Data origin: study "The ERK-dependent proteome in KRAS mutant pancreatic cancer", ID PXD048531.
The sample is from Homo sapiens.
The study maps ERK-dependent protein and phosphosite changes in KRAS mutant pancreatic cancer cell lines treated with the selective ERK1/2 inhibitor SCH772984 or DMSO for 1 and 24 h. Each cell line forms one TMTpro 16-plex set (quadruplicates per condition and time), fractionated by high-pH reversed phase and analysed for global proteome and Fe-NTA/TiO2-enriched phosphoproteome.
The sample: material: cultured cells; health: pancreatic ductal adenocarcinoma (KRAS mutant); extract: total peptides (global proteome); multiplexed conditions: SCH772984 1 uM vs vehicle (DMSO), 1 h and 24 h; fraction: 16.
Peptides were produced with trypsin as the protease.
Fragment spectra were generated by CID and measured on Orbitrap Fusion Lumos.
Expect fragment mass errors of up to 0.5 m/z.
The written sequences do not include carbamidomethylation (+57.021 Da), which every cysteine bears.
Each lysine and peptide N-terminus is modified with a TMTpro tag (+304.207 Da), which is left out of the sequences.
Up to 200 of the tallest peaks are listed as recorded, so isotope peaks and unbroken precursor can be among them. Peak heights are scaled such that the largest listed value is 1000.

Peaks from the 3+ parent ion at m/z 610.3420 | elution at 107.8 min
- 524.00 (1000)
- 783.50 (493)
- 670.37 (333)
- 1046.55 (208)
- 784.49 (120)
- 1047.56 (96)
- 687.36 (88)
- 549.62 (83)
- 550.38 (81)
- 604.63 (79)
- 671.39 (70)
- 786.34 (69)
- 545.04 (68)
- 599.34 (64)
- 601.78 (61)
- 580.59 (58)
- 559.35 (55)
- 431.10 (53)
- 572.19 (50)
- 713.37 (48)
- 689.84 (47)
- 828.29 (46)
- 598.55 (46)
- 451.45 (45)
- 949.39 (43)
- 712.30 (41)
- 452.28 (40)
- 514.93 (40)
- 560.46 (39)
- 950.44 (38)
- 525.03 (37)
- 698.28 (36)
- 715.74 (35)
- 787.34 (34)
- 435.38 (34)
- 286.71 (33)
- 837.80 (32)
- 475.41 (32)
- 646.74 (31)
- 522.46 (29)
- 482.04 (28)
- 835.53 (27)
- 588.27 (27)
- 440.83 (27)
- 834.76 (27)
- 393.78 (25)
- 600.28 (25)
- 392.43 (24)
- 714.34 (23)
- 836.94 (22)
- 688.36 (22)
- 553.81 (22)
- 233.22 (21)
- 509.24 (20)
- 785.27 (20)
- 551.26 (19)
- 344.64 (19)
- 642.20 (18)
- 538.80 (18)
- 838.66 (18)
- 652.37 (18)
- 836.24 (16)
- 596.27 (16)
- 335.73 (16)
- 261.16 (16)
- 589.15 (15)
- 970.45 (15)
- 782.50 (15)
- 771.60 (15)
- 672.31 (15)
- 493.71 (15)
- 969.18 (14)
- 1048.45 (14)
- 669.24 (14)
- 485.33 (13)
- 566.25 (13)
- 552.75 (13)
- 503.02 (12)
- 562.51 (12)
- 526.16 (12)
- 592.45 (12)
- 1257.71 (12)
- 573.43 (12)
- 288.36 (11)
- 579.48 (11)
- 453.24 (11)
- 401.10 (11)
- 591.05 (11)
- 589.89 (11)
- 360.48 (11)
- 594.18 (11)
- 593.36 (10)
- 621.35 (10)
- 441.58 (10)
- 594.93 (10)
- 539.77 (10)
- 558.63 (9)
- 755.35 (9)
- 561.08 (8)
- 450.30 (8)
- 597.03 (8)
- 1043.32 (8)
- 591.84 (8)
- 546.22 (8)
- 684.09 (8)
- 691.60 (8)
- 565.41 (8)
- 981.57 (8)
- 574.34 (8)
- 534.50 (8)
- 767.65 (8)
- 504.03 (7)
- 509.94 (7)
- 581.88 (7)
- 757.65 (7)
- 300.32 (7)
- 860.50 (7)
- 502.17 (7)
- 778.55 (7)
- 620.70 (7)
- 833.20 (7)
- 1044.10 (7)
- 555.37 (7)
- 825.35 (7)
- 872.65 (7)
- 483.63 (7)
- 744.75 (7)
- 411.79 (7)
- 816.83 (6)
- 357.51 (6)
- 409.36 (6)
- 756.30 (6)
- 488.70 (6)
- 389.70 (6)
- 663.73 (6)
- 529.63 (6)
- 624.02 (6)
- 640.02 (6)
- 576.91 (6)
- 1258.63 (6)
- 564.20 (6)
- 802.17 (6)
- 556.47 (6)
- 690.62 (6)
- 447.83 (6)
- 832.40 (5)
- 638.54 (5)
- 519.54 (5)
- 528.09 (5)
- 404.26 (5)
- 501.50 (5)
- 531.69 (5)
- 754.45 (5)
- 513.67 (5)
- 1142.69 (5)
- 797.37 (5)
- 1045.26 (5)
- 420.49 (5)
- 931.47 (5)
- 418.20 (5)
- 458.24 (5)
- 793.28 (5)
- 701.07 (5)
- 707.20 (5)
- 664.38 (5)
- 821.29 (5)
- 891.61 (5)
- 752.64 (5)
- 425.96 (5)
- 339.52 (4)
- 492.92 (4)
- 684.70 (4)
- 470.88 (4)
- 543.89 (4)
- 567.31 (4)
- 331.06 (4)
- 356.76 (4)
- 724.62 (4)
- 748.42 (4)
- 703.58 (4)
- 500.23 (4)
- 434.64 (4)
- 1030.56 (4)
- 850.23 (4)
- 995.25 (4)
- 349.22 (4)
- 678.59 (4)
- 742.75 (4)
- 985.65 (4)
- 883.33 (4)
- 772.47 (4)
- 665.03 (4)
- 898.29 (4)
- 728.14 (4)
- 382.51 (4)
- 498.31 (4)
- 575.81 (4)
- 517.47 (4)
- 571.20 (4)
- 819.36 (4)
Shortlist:
  FFALPYVDHFLR, probability 0.99
Modified residues: only the fixed ones
Intensity explained: 52%
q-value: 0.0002
Organism: Homo sapiens
Neutral mass: 1828.004 Da
Fragment annotation: 286.71 -> y4++; 393.78 -> y6++; 435.38 -> y3; 475.41 -> y7++; 522.46 -> b6++; 524.00 -> y8++; 599.34 -> b2; 600.28 -> b2 iso1; 670.37 -> b3; 671.39 -> b3 iso1; 687.36 -> y5; 688.36 -> y5 iso1; 783.50 -> b4; 784.49 -> b4 iso1; 786.34 -> y6; 787.34 -> y6 iso1; 949.39 -> y7; 1046.55 -> y8; 1047.56 -> y8 iso1